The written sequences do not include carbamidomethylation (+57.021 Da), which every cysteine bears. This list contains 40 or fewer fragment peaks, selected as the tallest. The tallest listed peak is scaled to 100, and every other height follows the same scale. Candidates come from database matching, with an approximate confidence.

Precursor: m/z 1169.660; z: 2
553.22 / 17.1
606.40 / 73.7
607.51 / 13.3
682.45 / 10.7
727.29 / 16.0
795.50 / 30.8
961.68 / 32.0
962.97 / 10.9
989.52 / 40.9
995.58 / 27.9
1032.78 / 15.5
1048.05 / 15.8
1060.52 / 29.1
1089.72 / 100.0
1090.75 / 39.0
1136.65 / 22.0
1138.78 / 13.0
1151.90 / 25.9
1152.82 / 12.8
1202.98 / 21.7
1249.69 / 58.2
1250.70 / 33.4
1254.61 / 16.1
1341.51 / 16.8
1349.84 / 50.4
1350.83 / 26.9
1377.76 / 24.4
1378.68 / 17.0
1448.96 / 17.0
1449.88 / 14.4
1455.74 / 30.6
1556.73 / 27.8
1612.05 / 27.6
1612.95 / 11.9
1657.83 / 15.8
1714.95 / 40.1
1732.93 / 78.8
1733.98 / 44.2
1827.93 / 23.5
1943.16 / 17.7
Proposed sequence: FK(+8.01)QVTDYVFIGAGGGAIPLLQK(+8.01)
Confidence: 90%
Chemical formula: C98[13C]12H172N22[15N]4O29; Explained intensity: 72%; Bonds covered: 10 of 21; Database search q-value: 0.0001; Protein match: Probable malate:quinone oxidoreductase 2 (mqo2, P65424); Protein positions: 233-254; Species: Staphylococcus aureus; Precursor neutral mass: 2337.305 Da
Fragment ions: 1089.72 = y12 | 1732.93 = b17 | 606.40 = y5 | 1249.69 = b10 | 1349.84 = y14 | 1733.98 = b17 M+1 | 989.52 = b8 | 1714.95 = b17-H2O | 1090.75 = y12 M+1 | 1250.70 = b10 M+1 | 961.68 = y10 | 1612.05 = y16 | 1350.83 = y14 M+1 | 1377.76 = b12 | 1827.93 = y18 | 1136.65 = b9 | 1943.16 = b19 | 1448.96 = y15 | 1378.68 = b12 M+1 | 727.29 = b6 | 1032.78 = y11 | 1449.88 = y15 M+1 | 607.51 = y5 M+1 | 1612.95 = y16 M+1

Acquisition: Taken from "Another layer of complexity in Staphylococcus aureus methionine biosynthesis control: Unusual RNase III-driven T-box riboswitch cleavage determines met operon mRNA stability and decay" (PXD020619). Sample organism: Staphylococcus aureus subsp. aureus str. Newman. Conditions of this sample: strain: Newman; material: cells; medium: chemically defined medium without methionine; treatment: methionine addition after methionine deprivation; dose: 10 mM methionine. The peptides result from digestion with trypsin. Low-resolution MS/MS; allow 0.5 m/z on fragment masses.